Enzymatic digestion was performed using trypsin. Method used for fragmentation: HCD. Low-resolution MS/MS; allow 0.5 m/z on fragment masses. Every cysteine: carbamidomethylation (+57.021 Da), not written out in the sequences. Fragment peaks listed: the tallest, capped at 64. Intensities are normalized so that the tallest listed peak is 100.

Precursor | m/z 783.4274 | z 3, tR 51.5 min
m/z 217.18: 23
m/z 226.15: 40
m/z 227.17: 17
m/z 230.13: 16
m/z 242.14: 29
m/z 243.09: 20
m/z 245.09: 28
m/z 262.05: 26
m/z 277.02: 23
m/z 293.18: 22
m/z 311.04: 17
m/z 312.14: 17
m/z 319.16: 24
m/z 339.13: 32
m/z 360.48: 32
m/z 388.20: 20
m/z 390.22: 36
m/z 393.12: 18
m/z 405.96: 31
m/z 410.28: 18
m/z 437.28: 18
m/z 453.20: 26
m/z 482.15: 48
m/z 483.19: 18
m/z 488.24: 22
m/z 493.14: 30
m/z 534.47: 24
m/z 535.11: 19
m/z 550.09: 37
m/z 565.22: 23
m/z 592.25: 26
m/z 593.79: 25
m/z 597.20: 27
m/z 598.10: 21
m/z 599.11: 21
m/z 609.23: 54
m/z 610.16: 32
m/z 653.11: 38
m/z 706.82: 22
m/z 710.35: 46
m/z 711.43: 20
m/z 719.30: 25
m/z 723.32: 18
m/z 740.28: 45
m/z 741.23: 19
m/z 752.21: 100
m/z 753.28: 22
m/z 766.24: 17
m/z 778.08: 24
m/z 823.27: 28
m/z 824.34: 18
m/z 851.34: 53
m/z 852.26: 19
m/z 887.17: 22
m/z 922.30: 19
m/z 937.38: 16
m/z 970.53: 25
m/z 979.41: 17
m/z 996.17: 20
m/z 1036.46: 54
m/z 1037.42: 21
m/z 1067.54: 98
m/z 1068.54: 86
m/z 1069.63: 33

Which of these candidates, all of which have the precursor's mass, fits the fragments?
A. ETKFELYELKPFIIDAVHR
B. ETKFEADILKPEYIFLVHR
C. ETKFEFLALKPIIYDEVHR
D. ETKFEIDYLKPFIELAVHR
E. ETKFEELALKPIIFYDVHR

Final answer: A, ETKFELYELKPFIIDAVHR.

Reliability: 0.99
Peak assignments: [(312.14, "y2+"), (393.12, "y3-H2O+"), (482.15, "y4+"), (483.19, "y4+ iso1"), (488.24, "b4-H2O+"), (534.47, "y9++ or y13+++"), (597.20, "y5+"), (710.35, "y6+"), (711.43, "y6+ iso1"), (719.30, "y12++"), (740.28, "y18+++"), (823.27, "y7+"), (824.34, "y7+ iso1"), (970.53, "y8+"), (1067.54, "y9+")]